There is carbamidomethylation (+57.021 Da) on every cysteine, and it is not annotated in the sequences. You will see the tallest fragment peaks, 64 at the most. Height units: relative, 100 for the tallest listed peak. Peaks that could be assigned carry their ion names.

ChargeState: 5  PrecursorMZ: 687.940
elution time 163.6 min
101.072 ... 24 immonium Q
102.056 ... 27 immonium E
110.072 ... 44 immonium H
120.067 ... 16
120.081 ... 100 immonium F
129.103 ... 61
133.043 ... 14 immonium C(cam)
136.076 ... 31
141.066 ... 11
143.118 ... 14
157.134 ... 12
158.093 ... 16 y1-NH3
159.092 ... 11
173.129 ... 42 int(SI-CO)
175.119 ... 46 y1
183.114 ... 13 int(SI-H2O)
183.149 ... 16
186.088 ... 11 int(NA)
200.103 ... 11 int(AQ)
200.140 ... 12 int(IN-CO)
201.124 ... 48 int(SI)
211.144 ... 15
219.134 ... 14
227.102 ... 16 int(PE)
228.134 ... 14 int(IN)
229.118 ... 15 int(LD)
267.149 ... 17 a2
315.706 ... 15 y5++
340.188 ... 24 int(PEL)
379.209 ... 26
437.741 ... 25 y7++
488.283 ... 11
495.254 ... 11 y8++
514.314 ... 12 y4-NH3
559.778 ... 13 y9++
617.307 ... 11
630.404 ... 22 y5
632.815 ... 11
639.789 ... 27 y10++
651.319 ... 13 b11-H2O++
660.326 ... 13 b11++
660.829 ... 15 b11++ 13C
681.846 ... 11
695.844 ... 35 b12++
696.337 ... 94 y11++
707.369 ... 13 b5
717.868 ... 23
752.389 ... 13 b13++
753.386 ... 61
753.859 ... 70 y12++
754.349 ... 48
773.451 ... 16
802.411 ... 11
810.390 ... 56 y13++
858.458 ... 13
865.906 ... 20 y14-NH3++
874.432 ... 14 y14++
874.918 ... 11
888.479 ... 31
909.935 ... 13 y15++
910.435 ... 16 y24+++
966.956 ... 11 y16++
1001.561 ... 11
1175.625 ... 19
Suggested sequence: FFKHFPELADSAINAQLDLCEDEDVSIRR
Confidence in the match: almost certain, 99%
Modifications: only the fixed ones | Chemical formula: C151H231N41O49S | Backbone bonds with an ion: 15 of 28 | Order not fixed by the main ion series: F1-F5, P6-S11, E23-D24, V25-R28

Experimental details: Sample organism: Homo sapiens. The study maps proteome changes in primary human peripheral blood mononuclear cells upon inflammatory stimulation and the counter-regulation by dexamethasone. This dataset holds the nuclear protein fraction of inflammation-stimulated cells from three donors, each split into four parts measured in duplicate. Sample conditions: material: peripheral blood mononuclear cells; treatment: inflammatory stimulation; extract: nuclear proteins; method: Q Exactive LC-MS/MS. Cleaved with trypsin. Fragment ions were generated by HCD.